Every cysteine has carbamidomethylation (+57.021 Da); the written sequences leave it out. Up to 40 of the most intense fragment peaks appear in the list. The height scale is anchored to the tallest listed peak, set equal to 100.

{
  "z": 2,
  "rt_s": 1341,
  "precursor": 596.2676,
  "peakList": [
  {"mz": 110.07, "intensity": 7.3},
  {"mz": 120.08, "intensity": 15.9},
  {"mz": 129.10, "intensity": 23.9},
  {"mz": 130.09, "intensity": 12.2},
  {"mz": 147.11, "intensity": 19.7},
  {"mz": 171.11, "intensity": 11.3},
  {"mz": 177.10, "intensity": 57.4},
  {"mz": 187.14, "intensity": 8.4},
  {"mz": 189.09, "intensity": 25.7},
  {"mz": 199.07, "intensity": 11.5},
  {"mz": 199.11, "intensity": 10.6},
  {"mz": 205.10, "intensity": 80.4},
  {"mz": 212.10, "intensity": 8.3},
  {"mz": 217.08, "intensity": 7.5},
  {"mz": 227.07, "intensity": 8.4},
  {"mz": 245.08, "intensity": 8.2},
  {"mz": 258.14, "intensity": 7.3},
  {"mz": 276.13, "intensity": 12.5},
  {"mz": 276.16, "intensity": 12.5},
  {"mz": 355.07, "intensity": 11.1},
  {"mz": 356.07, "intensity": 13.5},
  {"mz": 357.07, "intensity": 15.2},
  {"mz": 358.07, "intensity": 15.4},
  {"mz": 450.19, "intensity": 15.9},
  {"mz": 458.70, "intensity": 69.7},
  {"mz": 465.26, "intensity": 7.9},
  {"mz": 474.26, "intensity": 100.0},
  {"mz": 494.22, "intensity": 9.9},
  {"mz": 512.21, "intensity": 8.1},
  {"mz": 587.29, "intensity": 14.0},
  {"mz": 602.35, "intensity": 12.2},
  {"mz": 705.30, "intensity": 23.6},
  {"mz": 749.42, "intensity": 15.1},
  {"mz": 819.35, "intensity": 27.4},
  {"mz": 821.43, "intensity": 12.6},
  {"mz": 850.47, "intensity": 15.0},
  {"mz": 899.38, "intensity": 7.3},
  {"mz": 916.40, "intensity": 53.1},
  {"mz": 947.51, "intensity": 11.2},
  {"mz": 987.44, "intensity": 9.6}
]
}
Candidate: GFAPNGQDEEK
Certainty: high, 99%
Chemical formula: C50H74N14O20
Precursor error: +0.2 ppm
Cleavages seen: 6 of 10
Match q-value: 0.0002
Species: Phaffia rhodozyma
Stretches of unproven order: G1-F2, G6-E9
Peak annotations: 120.08 imm F, 129.10 y1-H2O, 130.09 y1-NH3, 147.11 y1, 177.10 a2, 205.10 b2, 212.10 int(PN), 217.08 int(DE-CO), 227.07 int(DE-H2O), 245.08 int(DE), 258.14 y2-H2O, 276.13 b3, 276.16 y2, 450.19 y8-NH3(2+), 458.70 y8(2+), 494.22 y9(2+), 512.21 int(PNGQD), 705.30 y6, 819.35 y7, 899.38 y8-NH3, 916.40 y8, 987.44 y9

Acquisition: This sample is of Phaffia rhodozyma origin. Conditions of this sample: strain: CBS 6938; genotype: wild type; material: cells; time: 12 h culture; extract: K-ε-GG ubiquitin remnant peptide enrichment. For digestion, trypsin was used. MS/MS on Q Exactive HF-X, fragmentation by HCD.